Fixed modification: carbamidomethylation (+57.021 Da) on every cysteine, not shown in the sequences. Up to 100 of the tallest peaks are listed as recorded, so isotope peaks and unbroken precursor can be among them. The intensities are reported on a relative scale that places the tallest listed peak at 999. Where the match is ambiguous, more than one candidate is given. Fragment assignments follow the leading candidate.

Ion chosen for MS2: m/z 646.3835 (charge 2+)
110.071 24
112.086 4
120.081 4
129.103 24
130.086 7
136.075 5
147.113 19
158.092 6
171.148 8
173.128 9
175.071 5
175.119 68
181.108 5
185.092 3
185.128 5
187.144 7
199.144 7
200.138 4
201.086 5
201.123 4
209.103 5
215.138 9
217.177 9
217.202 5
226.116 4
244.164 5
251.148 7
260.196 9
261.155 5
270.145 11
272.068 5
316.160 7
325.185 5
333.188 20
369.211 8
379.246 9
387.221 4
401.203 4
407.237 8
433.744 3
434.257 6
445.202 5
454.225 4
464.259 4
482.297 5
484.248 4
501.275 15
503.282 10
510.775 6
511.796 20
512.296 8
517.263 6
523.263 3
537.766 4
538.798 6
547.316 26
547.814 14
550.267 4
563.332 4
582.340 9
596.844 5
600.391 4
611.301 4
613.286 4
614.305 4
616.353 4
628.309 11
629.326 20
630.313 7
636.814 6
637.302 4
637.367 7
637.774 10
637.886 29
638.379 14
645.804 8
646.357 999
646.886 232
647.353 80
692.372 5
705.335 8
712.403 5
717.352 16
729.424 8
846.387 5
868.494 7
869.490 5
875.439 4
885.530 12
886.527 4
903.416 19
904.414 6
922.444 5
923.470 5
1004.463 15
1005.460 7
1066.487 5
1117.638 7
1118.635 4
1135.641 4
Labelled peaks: 110.07 immonium H; 112.09 immonium R-NH3; 158.09 y(1)-NH3; 171.15 a(2); 175.12 y(1); 199.14 b(2); 379.25 a(4); 387.22 b(8)-H2O++; 407.24 b(4); 434.26 y(8)-H2O++; 464.26 b(5); 503.28 y(9)-NH3++; 511.80 y(9)++; 512.30 y(9)++ M+1; 538.80 y(10)-NH3++; 547.32 y(10)++; 547.81 y(10)++ M+1; 563.33 b(6); 596.84 y(11)++; 600.39 y(5); 637.37 parent-H2O++; 692.37 b(7); 712.40 y(6)-NH3; 729.42 y(6); 868.49 y(8)-NH3; 869.49 y(8)-NH3 M+1; 885.53 y(8); 886.53 y(8) M+1; 1117.64 b(11); 1118.64 b(11) M+1
Potential peptides: {"VVAHGVEVAVRR": "secure"}
Calculated monoisotopic mass: 1290.7521 Da
Precursor mass error: +0.3 ppm
Protein match: Mucin-2 (Fcgbp, E9Q9C6)
Stretches of unproven order: V8-R11

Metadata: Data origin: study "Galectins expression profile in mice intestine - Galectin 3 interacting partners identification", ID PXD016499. The sample was sourced from Mus musculus. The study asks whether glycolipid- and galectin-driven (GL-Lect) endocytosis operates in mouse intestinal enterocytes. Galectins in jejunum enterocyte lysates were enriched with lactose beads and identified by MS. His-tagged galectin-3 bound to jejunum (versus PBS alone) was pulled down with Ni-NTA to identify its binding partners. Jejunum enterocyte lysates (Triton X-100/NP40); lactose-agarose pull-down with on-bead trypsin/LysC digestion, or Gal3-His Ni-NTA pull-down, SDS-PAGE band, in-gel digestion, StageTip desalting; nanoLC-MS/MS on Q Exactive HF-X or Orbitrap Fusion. The proteins had been digested by trypsin. Method used for fragmentation: HCD.